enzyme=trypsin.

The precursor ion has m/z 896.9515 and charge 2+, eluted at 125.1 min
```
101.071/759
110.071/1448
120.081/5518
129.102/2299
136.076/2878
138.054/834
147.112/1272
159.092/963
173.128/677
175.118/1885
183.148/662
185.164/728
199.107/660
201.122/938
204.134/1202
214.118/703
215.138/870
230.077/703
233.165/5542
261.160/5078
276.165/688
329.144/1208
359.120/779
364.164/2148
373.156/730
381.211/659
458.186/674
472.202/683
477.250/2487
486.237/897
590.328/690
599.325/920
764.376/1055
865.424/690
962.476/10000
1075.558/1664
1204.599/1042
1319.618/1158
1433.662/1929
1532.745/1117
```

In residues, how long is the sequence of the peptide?
It contains 15 residues.

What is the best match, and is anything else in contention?
FIVNDELPTC[Propionamide]ILC[Carbamidomethyl]GK
Est. probability: 90%

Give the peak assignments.
120.081: immonium F
129.102: y1-18
147.112: y1
199.107: internal-PT
204.134: y2
214.118: internal-VN
230.077: internal-ND
233.165: a2
261.160: b2
329.144: internal-VND
359.120: internal-NDE
364.164: y3
458.186: internal-VNDE
472.202: internal-NDEL
477.250: y4
486.237: internal-LPTC[Propionamide]
590.328: y5
764.376: y6
865.424: y7
962.476: y8
1075.558: y9
1204.599: y10
1319.618: y11
1433.662: y12
1532.745: y13

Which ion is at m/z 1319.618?
The peak at m/z 1319.618 comes from y11, that is, the last 11 residues (DELPTCILCGK), charge 1+.

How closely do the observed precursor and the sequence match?
The expected m/z is 896.9522, making the error -0.8 ppm.